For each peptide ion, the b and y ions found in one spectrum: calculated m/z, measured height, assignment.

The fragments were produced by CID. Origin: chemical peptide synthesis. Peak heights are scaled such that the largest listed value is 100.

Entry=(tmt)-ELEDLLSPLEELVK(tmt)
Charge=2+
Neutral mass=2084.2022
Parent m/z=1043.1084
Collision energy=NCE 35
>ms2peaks
1. pic 359.213 intensité 11.00 "b1"
2. pic 376.276 intensité 23.00 "y1"
3. pic 472.297 intensité 9.00 "b2"
4. pic 475.344 intensité 12.00 "y2"
5. pic 588.428 intensité 15.00 "y3"
6. pic 601.339 intensité 17.00 "b3"
7. pic 716.366 intensité 100.00 "b4"
8. pic 717.471 intensité 54.98 "y4"
9. pic 829.450 intensité 52.98 "b5"
10. pic 846.513 intensité 9.00 "y5"
11. pic 942.535 intensité 70.02 "b6"
12. pic 959.597 intensité 5.00 "y6"
13. pic 1056.650 intensité 60.01 "y7"
14. pic 1126.619 intensité 4.00 "b8"
15. pic 1143.682 intensité 68.02 "y8"
16. pic 1239.703 intensité 7.00 "b9"
17. pic 1256.766 intensité 28.00 "y9"
18. pic 1368.746 intensité 9.00 "b10"
19. pic 1369.850 intensité 56.98 "y10"
20. pic 1484.877 intensité 12.00 "y11"
21. pic 1497.789 intensité 8.00 "b11"
22. pic 1610.873 intensité 8.00 "b12"
23. pic 1613.920 intensité 6.00 "y12"
24. pic 1709.941 intensité 13.00 "b13"
25. pic 1727.004 intensité 4.00 "y13"
$$$$

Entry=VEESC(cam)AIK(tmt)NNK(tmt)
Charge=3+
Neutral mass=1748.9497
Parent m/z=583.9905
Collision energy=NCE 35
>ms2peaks
1. pic 229.118 intensité 15.00 "b2"
2. pic 358.161 intensité 9.00 "b3"
3. pic 376.276 intensité 38.99 "y1"
4. pic 445.193 intensité 5.00 "b4"
5. pic 481.313 intensité 87.99 "y4^2+"
6. pic 490.319 intensité 31.01 "y2"
7. pic 537.855 intensité 50.98 "y5^2+"
8. pic 573.374 intensité 54.98 "y6^2+"
9. pic 573.805 intensité 60.99 "b8^2+"
10. pic 604.362 intensité 60.99 "y3"
11. pic 605.224 intensité 22.00 "b5"
12. pic 630.826 intensité 23.00 "b9^2+"
13. pic 653.389 intensité 33.01 "y7^2+"
14. pic 676.261 intensité 14.00 "b6"
15. pic 687.848 intensité 40.99 "b10^2+"
16. pic 696.905 intensité 68.99 "y8^2+"
17. pic 761.427 intensité 100.00 "y9^2+"
18. pic 789.345 intensité 27.00 "b7"
19. pic 825.948 intensité 3.00 "y10^2+"
$$$$

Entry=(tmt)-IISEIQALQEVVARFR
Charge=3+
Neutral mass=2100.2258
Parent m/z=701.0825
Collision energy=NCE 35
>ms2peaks
1. pic 239.648 intensité 2.00 "y3^2+"
2. pic 275.166 intensité 1.00 "y4^2+"
3. pic 322.187 intensité 7.00 "y2"
4. pic 324.701 intensité 2.00 "y5^2+"
5. pic 343.254 intensité 18.99 "b1"
6. pic 374.235 intensité 23.00 "y6^2+"
7. pic 438.756 intensité 4.00 "y7^2+"
8. pic 456.338 intensité 17.00 "b2"
9. pic 478.288 intensité 3.00 "y3"
10. pic 502.785 intensité 6.00 "y8^2+"
11. pic 543.370 intensité 8.00 "b3"
12. pic 549.326 intensité 13.00 "y4"
13. pic 559.327 intensité 6.00 "y9^2+"
14. pic 594.846 intensité 10.00 "y10^2+"
15. pic 648.394 intensité 11.00 "y5"
16. pic 658.875 intensité 4.00 "y11^2+"
17. pic 672.413 intensité 79.00 "b4"
18. pic 715.417 intensité 30.00 "y12^2+"
19. pic 747.462 intensité 9.00 "y6"
20. pic 779.939 intensité 5.00 "y13^2+"
21. pic 785.497 intensité 32.01 "b5"
22. pic 823.455 intensité 41.99 "y14^2+"
23. pic 876.505 intensité 10.00 "y7"
24. pic 879.997 intensité 100.00 "y15^2+"
25. pic 890.530 intensité 22.00 "b14^2+"
26. pic 913.556 intensité 23.00 "b6"
27. pic 964.064 intensité 43.99 "b15^2+"
28. pic 984.593 intensité 30.00 "b7"
29. pic 1004.564 intensité 8.00 "y8"
30. pic 1097.677 intensité 16.00 "b8"
31. pic 1117.648 intensité 3.00 "y9"
32. pic 1188.685 intensité 2.00 "y10"
33. pic 1225.735 intensité 3.00 "b9"
34. pic 1354.778 intensité 5.00 "b10"
35. pic 1552.915 intensité 1.00 "b12"
36. pic 1623.952 intensité 1.00 "b13"
$$$$

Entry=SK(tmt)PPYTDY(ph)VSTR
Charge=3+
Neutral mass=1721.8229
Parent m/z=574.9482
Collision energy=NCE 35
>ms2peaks
1. pic 175.119 intensité 5.00 "y1"
2. pic 271.679 intensité 3.00 "b3^2+"
3. pic 276.167 intensité 1.00 "y2"
4. pic 320.205 intensité 4.00 "b4^2+"
5. pic 363.199 intensité 3.00 "y3"
6. pic 401.737 intensité 18.01 "b5^2+"
7. pic 410.665 intensité 2.00 "y6^2+"
8. pic 445.297 intensité 100.00 "b2"
9. pic 452.260 intensité 16.00 "b6^2+"
10. pic 461.189 intensité 14.00 "y7^2+"
11. pic 462.267 intensité 7.00 "y4"
12. pic 509.774 intensité 3.00 "b7^2+"
13. pic 542.350 intensité 30.00 "b3"
14. pic 542.721 intensité 10.00 "y8^2+"
15. pic 591.247 intensité 4.00 "y9^2+"
16. pic 631.289 intensité 42.99 "b8^2+"
17. pic 639.403 intensité 91.99 "b4"
18. pic 680.823 intensité 6.00 "b9^2+"
19. pic 705.297 intensité 6.00 "y5"
20. pic 724.339 intensité 1.00 "b10^2+"
21. pic 774.863 intensité 11.00 "b11^2+"
22. pic 802.466 intensité 6.00 "b5"
23. pic 820.324 intensité 8.00 "y6"
24. pic 903.514 intensité 1.00 "b6"
25. pic 921.371 intensité 14.00 "y7"
26. pic 1084.435 intensité 1.00 "y8"
27. pic 1181.487 intensité 4.00 "y9"
$$$$

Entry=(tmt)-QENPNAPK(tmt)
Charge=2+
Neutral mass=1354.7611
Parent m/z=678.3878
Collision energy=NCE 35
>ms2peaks
1. pic 329.708 intensité 5.00 "y4^2+"
2. pic 358.229 intensité 26.00 "b1"
3. pic 376.276 intensité 13.00 "y1"
4. pic 378.234 intensité 1.00 "y5^2+"
5. pic 473.328 intensité 100.00 "y2"
6. pic 487.271 intensité 37.01 "b2"
7. pic 544.366 intensité 16.00 "y3"
8. pic 601.314 intensité 70.02 "b3"
9. pic 658.409 intensité 5.00 "y4"
10. pic 698.367 intensité 3.00 "b4"
11. pic 755.461 intensité 93.02 "y5"
12. pic 812.410 intensité 24.00 "b5"
13. pic 869.504 intensité 37.01 "y6"
14. pic 883.447 intensité 70.02 "b6"
15. pic 980.500 intensité 5.00 "b7"
16. pic 998.547 intensité 24.00 "y7"
$$$$

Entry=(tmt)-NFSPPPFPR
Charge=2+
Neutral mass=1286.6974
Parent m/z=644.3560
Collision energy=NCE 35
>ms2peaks
1. pic 272.172 intensité 10.00 "y2"
2. pic 344.213 intensité 37.99 "b1"
3. pic 419.240 intensité 1.00 "y3"
4. pic 491.282 intensité 45.00 "b2"
5. pic 516.293 intensité 7.00 "y4"
6. pic 578.314 intensité 100.00 "b3"
7. pic 613.346 intensité 27.00 "y5"
8. pic 675.366 intensité 4.00 "b4"
9. pic 710.398 intensité 91.99 "y6"
10. pic 772.419 intensité 3.00 "b5"
11. pic 797.430 intensité 50.98 "y7"
12. pic 944.499 intensité 33.01 "y8"
13. pic 1016.540 intensité 43.99 "b7"
14. pic 1113.593 intensité 5.00 "b8"
$$$$